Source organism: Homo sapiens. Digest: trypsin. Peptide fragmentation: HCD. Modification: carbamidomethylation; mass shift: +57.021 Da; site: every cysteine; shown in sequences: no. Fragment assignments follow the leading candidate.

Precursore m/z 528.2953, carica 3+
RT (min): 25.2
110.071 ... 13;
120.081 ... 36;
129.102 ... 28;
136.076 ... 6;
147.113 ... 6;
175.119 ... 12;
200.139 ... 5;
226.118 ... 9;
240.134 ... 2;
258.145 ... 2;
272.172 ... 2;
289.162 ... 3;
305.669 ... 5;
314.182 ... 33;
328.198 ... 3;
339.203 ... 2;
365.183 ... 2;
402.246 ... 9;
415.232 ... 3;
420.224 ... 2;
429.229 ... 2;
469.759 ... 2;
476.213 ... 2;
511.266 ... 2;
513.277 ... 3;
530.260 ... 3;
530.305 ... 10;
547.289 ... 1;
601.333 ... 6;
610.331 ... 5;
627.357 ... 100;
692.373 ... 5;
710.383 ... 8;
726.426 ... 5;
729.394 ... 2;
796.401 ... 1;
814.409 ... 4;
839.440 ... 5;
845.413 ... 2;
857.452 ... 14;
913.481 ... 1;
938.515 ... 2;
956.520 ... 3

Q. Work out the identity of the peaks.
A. 175.119 is y1 +R; 289.162 is y2 +N; 402.246 is y3 +I; 530.305 is y4 +Q; 627.357 is y5 +P; 314.182 is y5^2; 726.426 is y6 +V; 692.373 is y12^2; 200.139 is b2 +AK; 328.198 is b3 +Q; 710.383 is b7; 857.452 is b8 +F; 429.229 is b8^2; 956.520 is b9 +V; 513.277 is y4-17; 610.331 is y5-17; 305.669 is y5-17^2; 839.440 is b8-18; 420.224 is b8-18^2; 938.515 is b9-18; 469.759 is b9-18^2; 226.118 is internal-QP; 339.203 is internal-PQI; 530.260 is internal-PPSTF; 120.081 is F immonium

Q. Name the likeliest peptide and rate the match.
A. AKQPPSTFVPQINR
ID confidence: confident, 99%

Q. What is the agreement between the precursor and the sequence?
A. Calculated m/z 528.2949 implies an error of +0.8 ppm.

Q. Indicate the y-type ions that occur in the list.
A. y1, y2, y3, y4, y5, y6 and y12.